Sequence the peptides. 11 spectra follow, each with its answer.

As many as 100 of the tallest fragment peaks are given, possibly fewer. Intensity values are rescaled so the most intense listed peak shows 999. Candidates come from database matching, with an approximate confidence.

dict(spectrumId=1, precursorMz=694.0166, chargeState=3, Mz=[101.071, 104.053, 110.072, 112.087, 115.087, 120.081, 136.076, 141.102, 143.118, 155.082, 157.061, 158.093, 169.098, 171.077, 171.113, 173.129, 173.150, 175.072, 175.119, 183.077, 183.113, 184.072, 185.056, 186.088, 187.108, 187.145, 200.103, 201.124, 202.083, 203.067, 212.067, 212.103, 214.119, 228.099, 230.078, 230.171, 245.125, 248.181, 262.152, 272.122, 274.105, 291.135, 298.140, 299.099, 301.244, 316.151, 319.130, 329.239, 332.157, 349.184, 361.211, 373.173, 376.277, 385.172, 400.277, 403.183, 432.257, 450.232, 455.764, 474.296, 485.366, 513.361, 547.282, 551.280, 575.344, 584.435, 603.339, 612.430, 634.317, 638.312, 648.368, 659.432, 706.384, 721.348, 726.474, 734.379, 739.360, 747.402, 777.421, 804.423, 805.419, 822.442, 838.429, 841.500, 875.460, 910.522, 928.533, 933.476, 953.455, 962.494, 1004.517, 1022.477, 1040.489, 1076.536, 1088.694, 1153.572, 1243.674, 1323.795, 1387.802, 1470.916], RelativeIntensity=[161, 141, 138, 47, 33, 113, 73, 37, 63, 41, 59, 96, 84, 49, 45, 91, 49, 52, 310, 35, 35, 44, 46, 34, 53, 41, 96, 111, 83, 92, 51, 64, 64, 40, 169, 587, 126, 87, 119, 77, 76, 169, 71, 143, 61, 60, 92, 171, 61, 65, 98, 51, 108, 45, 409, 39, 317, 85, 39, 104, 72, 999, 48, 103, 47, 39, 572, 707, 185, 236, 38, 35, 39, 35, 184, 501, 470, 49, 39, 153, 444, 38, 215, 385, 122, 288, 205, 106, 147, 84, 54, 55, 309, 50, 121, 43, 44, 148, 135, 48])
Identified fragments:
  175.119 y(1)+
  262.152 y(2)+
  432.257 y(4)+
  547.282 y(5)+
  634.317 y(6)+
  747.402 y(7)+
  804.423 y(8)+
  875.460 y(9)+
  962.494 y(10)+
  1076.536 y(11)+
  739.360 y(15)++
  361.211 b(1)+
  474.296 b(2)+
  603.339 b(3)+
  734.379 b(4)+
  805.419 b(5)+
  933.476 b(6)+
  1004.517 b(7)+
  158.093 y(1)-NH3+
  245.125 y(2)-NH3+
  575.344 a(3)+
  706.384 a(4)+
  777.421 a(5)+
  274.105 int SDA
  298.140 int ISD-H2O
  316.151 int ISD
  373.173 int GISD
  101.071 imm Q
  104.053 imm M
  112.087 imm R-NH3
  230.171 cleaved tag
Rank 1: (tmt)-MLEMAQANSAGISDAVSR (prob. 0.99)

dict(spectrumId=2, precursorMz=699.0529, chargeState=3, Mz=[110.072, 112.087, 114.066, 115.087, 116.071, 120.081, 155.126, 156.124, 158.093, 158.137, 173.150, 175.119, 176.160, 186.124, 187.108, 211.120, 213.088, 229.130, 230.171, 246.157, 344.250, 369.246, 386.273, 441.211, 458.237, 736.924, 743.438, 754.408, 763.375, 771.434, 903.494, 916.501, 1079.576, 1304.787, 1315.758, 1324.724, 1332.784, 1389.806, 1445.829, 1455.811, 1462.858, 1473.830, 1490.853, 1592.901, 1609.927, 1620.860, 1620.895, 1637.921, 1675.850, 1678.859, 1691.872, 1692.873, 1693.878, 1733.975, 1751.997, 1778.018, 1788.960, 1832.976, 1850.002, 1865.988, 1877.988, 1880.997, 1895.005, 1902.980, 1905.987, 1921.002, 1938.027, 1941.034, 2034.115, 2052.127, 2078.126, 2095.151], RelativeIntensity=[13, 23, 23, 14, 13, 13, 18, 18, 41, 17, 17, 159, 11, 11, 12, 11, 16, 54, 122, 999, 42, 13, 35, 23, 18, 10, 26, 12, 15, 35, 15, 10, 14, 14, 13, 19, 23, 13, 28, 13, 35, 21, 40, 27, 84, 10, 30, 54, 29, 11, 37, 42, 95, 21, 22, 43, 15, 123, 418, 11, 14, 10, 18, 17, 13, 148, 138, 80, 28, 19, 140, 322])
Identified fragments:
  175.119 y(1)+
  246.157 y(2)+
  458.237 y(4)+
  763.375 y(7)+
  1324.724 y(10)+
  386.273 b(1)+
  771.434 b(4)+
  1332.784 b(7)+
  1389.806 b(8)+
  1490.853 b(9)+
  1637.921 b(10)+
  1850.002 b(12)+
  158.093 y(1)-NH3+
  229.130 y(2)-NH3+
  441.211 y(4)-NH3+
  1691.872 y(13)-H2O+
  1692.873 y(13)-NH3+
  754.408 b(4)-NH3+
  1315.758 b(7)-NH3+
  1473.830 b(9)-NH3+
  736.924 b(9)-H2O++
  1620.895 b(10)-NH3+
  1832.976 b(12)-NH3+
  916.501 b(12)-H2O++
  743.438 a(4)+
  1304.787 a(7)+
  1462.858 a(9)+
  1609.927 a(10)+
  2095.151 precursor+
  213.088 int PD
  112.087 imm R-NH3
  120.081 imm F
  230.171 cleaved tag
Rank 1: (tmt)-RQQEGFK(tmt)GTFPDAR (prob. 0.99)

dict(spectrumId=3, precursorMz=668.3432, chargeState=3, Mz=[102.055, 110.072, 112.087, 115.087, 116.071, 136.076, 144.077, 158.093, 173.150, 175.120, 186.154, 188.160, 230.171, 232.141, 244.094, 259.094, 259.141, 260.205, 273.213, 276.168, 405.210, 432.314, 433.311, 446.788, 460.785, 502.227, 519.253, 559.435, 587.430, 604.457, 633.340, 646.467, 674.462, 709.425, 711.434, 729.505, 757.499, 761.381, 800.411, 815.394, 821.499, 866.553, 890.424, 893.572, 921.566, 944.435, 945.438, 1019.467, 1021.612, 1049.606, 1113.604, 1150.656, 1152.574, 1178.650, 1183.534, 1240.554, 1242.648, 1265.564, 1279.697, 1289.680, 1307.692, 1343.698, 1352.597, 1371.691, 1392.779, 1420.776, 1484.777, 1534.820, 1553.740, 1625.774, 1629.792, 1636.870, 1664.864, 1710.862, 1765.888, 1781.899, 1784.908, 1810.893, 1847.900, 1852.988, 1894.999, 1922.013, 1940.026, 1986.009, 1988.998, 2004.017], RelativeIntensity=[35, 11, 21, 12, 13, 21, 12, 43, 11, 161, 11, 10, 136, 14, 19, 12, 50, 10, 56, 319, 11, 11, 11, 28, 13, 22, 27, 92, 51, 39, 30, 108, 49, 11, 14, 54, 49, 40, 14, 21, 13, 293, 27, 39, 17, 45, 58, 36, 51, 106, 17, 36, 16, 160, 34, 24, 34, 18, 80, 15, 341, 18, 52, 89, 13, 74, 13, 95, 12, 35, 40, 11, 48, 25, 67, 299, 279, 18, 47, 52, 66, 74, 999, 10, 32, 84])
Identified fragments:
  175.120 y(1)+
  276.168 y(2)+
  405.210 y(3)+
  519.253 y(4)+
  761.381 y(6)+
  890.424 y(7)+
  1019.467 y(8)+
  587.430 b(1)+
  674.462 b(2)+
  821.499 b(3)+
  1113.604 b(5)+
  1242.648 b(6)+
  1371.691 b(7)+
  1484.777 b(8)+
  158.093 y(1)-NH3+
  259.141 y(2)-NH3+
  502.227 y(4)-NH3+
  1265.564 y(10)-CH4SO+
  1352.597 y(11)-CH4SO+
  757.499 b(3)-CH4SO+
  1049.606 b(5)-CH4SO+
  1178.650 b(6)-CH4SO+
  1307.692 b(7)-CH4SO+
  1420.776 b(8)-CH4SO+
  1534.820 b(9)-CH4SO+
  1810.893 b(11)-H2O+
  559.435 a(1)+
  646.467 a(2)+
  1343.698 a(7)+
  102.055 imm E
  112.087 imm R-NH3
  136.076 imm Y
  230.171 cleaved tag
Rank 1: (tmt)-K(tmt)SM(ox)YEEEINETR (prob. 0.99)

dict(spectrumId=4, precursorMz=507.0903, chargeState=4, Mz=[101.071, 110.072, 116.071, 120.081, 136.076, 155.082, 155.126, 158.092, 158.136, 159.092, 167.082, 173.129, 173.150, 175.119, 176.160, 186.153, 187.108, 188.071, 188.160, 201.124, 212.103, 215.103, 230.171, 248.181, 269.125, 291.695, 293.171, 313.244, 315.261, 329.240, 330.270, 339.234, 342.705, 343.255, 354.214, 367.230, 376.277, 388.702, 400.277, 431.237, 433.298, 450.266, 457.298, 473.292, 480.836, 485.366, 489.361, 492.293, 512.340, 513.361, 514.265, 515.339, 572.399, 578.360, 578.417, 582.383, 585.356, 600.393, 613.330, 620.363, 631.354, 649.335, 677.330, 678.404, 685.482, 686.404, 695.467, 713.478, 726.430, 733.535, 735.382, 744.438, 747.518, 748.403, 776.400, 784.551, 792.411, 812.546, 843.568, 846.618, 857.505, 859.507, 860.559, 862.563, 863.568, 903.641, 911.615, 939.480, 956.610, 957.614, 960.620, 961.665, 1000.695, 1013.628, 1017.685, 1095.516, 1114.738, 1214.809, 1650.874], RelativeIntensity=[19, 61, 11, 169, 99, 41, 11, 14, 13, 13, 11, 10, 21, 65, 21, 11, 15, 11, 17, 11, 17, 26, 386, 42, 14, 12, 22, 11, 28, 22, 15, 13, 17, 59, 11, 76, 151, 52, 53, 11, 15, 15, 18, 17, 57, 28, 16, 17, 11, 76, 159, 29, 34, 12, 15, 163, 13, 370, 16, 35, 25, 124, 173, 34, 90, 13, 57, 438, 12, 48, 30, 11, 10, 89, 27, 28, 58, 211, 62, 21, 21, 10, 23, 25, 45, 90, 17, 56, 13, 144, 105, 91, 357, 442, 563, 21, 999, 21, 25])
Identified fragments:
  376.277 y(1)+
  733.535 y(2)+
  846.618 y(3)+
  903.641 y(4)+
  480.836 y(5)++
  1017.685 y(6)+
  1114.738 y(7)+
  343.255 b(1)+
  400.277 b(2)+
  513.361 b(3)+
  600.393 b(4)+
  713.478 b(5)+
  812.546 b(6)+
  911.615 b(7)+
  582.383 b(4)-H2O+
  695.467 b(5)-H2O+
  315.261 a(1)+
  485.366 a(3)+
  572.399 a(4)+
  685.482 a(5)+
  784.551 a(6)+
  155.082 int PG
  173.129 int LS-CO
  201.124 int LS
  212.103 int PGG
  269.125 int PGGG
  230.171 cleaved tag
Rank 1: (tmt)-LGLSLVVPGGGIK(tmt)K(tmt) (prob. 0.99)

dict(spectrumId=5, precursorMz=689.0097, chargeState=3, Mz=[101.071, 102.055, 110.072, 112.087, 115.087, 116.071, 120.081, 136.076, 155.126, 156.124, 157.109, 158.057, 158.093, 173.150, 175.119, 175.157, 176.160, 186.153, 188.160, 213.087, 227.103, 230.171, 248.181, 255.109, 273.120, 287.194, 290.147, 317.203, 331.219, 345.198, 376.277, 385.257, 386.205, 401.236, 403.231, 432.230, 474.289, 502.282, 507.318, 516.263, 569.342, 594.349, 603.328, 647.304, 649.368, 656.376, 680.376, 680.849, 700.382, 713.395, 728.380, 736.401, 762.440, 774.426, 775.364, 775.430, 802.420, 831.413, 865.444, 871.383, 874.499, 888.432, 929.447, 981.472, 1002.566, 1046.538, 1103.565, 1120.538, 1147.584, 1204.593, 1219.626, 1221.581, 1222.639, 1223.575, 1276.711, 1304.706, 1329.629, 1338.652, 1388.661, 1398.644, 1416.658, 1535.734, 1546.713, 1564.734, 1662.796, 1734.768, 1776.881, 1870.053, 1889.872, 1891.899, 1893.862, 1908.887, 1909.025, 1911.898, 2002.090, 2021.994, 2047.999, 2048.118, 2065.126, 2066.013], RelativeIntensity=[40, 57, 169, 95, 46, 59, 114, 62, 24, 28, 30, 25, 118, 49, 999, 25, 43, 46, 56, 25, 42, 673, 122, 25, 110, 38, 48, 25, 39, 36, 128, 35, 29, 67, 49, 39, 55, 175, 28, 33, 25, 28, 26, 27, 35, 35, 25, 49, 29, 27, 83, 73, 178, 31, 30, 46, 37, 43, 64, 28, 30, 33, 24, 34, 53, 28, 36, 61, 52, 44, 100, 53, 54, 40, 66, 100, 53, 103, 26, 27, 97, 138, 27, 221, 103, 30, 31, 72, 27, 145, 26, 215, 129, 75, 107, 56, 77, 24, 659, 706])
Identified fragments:
  175.119 y(1)+
  290.147 y(2)+
  403.231 y(3)+
  649.368 y(5)+
  736.401 y(6)+
  865.444 y(7)+
  287.194 b(1)+
  401.236 b(2)+
  502.282 b(3)+
  728.380 b(5)+
  929.447 b(7)+
  1329.629 b(10)+
  1416.658 b(11)+
  1662.796 b(13)+
  157.109 y(1)-H2O+
  158.093 y(1)-NH3+
  273.120 y(2)-NH3+
  386.205 y(3)-NH3+
  1398.644 b(11)-H2O+
  1546.713 b(12)-NH3+
  474.289 a(3)+
  700.382 a(5)+
  1388.661 a(11)+
  102.055 imm E
  112.087 imm R-NH3
  120.081 imm F
  230.171 cleaved tag
Rank 1: (tmt)-GNTPESNRDESFVIDR (prob. 0.99)

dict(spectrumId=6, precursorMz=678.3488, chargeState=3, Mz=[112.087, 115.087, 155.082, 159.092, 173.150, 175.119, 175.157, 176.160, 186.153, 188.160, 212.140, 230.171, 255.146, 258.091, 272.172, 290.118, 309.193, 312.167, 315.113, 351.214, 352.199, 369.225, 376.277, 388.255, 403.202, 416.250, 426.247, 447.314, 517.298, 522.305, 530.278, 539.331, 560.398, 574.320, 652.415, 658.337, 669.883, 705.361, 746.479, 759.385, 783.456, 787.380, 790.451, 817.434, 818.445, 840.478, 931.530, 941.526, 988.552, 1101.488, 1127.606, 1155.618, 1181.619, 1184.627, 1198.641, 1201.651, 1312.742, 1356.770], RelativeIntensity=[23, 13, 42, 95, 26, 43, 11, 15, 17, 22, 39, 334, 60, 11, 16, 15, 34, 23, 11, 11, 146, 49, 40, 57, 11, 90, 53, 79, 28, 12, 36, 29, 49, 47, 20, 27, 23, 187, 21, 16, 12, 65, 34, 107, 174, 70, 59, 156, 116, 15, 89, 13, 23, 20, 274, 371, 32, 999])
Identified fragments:
  376.277 y(1)+
  447.314 y(2)+
  560.398 y(3)+
  746.479 y(4)+
  530.278 b(3)+
  658.337 b(4)+
  787.380 b(5)+
  1101.488 b(8)+
  759.385 a(5)+
  159.092 imm W
  230.171 cleaved tag
Rank 1: (tmt)-ANDQEPC(cam)GWWLAK(tmt) (prob. 0.90)

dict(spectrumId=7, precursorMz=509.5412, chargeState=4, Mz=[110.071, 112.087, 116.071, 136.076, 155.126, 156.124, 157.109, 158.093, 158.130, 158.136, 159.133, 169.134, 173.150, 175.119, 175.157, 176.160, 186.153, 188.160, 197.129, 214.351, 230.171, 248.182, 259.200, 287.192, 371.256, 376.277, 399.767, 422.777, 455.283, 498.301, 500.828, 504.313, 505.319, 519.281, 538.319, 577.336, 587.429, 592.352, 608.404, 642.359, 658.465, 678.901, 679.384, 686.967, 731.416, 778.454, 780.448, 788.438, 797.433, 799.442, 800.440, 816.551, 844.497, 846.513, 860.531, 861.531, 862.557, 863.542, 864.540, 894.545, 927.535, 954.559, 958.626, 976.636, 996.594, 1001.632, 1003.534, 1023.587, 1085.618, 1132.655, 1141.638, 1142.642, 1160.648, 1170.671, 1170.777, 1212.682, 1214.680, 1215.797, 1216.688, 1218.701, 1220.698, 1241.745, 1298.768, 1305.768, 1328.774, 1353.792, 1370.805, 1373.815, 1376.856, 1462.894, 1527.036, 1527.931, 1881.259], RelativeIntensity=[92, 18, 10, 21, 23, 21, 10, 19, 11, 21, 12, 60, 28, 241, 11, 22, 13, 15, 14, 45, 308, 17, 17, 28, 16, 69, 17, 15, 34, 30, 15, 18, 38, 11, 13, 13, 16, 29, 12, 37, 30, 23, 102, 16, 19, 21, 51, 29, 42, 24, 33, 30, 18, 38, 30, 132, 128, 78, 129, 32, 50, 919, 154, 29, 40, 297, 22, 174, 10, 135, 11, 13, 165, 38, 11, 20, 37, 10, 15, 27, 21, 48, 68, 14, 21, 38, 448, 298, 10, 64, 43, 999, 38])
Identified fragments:
  376.277 y(1)+
  505.319 y(2)+
  592.352 y(3)+
  679.384 y(4)+
  778.454 y(5)+
  894.545 b(4)+
  1023.587 b(5)+
  1160.648 b(6)+
  519.281 b(3)-H2O+
  1142.642 b(6)-H2O+
  1132.655 a(6)+
  110.071 imm H
  136.076 imm Y
  230.171 cleaved tag
Rank 1: (tmt)-YSGK(tmt)EHPVSSEK(tmt) (prob. 0.90)

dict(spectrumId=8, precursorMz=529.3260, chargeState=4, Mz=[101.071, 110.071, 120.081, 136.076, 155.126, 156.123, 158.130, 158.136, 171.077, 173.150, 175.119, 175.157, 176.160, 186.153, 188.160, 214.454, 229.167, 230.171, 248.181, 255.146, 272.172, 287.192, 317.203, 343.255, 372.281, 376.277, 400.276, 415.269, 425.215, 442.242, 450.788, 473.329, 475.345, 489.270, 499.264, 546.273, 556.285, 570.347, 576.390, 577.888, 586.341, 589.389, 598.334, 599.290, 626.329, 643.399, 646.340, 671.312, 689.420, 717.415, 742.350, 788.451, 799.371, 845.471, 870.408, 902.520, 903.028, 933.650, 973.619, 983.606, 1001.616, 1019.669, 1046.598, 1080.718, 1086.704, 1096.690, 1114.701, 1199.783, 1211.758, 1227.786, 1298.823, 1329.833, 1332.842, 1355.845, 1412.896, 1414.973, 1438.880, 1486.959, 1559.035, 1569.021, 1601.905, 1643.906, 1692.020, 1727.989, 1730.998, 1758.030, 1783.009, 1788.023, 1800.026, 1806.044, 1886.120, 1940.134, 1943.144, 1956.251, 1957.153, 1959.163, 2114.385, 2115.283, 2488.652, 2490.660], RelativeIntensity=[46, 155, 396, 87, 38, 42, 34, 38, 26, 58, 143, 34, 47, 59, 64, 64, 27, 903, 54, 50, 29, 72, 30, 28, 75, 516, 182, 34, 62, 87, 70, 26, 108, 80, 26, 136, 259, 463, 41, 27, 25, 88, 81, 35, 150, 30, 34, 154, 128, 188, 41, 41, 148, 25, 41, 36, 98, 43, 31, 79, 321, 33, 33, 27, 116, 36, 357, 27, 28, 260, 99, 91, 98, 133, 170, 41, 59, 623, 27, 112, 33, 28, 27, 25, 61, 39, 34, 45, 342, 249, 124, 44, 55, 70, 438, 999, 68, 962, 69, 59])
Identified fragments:
  376.277 y(1)+
  933.650 y(4)+
  1080.718 y(5)+
  1211.758 y(6)+
  1569.021 y(7)+
  317.203 b(1)+
  546.273 b(4)+
  626.329 b(8)-NH3++
  120.081 imm F
  230.171 cleaved tag
Rank 1: (tmt)-SGGDK(tmt)MFSLK(tmt)K(tmt) (prob. 0.90)

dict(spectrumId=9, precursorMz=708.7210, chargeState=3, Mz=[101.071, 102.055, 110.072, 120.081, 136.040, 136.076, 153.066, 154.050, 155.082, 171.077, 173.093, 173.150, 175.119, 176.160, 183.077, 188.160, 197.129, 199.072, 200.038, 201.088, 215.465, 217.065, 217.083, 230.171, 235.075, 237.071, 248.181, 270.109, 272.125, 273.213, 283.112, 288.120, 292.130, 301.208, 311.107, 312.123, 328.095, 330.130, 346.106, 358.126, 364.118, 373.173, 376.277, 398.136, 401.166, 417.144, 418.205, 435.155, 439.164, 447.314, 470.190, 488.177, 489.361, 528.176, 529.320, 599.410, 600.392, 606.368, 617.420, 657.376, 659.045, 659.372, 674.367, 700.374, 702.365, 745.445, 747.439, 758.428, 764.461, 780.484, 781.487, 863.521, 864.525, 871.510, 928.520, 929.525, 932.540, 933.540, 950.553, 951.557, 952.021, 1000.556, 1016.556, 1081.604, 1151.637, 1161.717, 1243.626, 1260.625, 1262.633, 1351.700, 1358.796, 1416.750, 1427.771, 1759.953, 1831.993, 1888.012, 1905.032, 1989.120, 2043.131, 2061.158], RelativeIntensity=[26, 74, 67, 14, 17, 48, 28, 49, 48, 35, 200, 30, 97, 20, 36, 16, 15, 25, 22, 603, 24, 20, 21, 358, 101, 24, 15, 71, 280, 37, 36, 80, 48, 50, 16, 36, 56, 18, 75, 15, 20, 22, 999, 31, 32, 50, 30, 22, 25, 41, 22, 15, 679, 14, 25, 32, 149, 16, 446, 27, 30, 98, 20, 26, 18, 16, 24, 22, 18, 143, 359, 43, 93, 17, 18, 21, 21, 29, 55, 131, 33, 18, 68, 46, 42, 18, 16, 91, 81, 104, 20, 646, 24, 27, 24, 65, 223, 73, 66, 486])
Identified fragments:
  376.277 y(1)+
  447.314 y(2)+
  747.439 y(4)+
  1161.717 y(6)+
  301.208 b(1)+
  702.365 b(5)+
  1358.796 y(8)-CH4SO+
  1759.953 y(12)-CH4SO+
  1427.771 b(10)-CH4SO+
  273.213 a(1)+
  674.367 a(5)+
  101.071 imm Q
  102.055 imm E
  230.171 cleaved tag
Rank 1: (tmt)-ASGQEM(ox)NGK(tmt)NWAK(tmt) (prob. 0.90)

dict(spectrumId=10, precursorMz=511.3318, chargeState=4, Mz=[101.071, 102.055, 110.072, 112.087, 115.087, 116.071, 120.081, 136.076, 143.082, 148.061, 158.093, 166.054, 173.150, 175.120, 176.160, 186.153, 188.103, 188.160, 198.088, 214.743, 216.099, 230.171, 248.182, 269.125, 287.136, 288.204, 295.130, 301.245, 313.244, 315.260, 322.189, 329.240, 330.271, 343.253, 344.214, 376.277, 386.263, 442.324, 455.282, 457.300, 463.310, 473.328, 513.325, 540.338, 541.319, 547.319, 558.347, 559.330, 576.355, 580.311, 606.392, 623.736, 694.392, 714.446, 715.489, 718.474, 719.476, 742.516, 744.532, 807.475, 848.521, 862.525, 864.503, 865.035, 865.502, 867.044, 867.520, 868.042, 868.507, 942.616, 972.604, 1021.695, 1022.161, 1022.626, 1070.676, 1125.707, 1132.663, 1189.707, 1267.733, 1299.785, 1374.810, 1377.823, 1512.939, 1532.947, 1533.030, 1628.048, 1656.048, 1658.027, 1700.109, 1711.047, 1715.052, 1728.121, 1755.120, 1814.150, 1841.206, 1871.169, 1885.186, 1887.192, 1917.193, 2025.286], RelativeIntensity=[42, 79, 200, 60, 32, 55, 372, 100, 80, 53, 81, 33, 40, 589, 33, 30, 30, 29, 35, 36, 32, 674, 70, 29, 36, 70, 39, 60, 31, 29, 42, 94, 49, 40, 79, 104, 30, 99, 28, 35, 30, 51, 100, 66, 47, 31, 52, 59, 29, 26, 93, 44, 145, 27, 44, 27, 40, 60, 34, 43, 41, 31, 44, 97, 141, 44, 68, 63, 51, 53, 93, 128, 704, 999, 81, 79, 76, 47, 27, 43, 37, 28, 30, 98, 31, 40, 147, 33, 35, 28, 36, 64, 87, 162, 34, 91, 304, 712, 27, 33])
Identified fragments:
  175.120 y(1)+
  288.204 y(2)+
  744.532 y(4)+
  344.214 b(1)+
  457.300 b(2)+
  942.616 b(4)+
  1070.676 b(5)+
  1656.048 b(8)+
  1755.120 b(9)+
  158.093 y(1)-NH3+
  1628.048 a(8)+
  101.071 imm Q
  102.055 imm E
  112.087 imm R-NH3
  230.171 cleaved tag
Rank 1: (tmt)-NLQK(tmt)QVEK(tmt)VLR (prob. 0.90)

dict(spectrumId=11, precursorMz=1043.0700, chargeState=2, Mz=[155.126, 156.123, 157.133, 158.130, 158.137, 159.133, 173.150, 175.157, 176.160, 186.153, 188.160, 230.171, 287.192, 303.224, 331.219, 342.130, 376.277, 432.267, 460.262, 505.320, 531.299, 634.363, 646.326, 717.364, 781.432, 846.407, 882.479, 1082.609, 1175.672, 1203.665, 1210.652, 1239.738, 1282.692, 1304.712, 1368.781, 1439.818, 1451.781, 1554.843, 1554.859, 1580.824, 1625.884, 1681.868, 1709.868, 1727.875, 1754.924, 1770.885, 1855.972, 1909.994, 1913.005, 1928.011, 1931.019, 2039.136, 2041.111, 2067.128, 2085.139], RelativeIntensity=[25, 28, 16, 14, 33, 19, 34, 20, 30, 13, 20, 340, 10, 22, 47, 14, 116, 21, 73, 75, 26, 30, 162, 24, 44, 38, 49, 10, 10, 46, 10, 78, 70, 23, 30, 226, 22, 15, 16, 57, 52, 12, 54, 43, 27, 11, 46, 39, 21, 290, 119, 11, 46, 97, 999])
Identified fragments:
  376.277 y(1)+
  505.320 y(2)+
  634.363 y(3)+
  781.432 y(4)+
  882.479 y(5)+
  1239.738 y(6)+
  1368.781 y(7)+
  1439.818 y(8)+
  1554.843 y(9)+
  1625.884 y(10)+
  1754.924 y(11)+
  331.219 b(1)+
  460.262 b(2)+
  531.299 b(3)+
  646.326 b(4)+
  717.364 b(5)+
  846.407 b(6)+
  1203.665 b(7)+
  1304.712 b(8)+
  1451.781 b(9)+
  1580.824 b(10)+
  1709.868 b(11)+
  303.224 a(1)+
  432.267 a(2)+
  1175.672 a(7)+
  1681.868 a(11)+
  2085.139 precursor+
  230.171 cleaved tag
Rank 1: (tmt)-TEADAEK(tmt)TFEEK(tmt) (prob. 0.99)

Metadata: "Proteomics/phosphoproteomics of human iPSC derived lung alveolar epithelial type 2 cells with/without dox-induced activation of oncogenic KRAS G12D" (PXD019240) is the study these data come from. Taxon: Homo sapiens. Enzyme: trypsin. MS used: Q Exactive HF-X. Processing: isotope clusters collapsed and converted to charge 1; other peaks left as measured.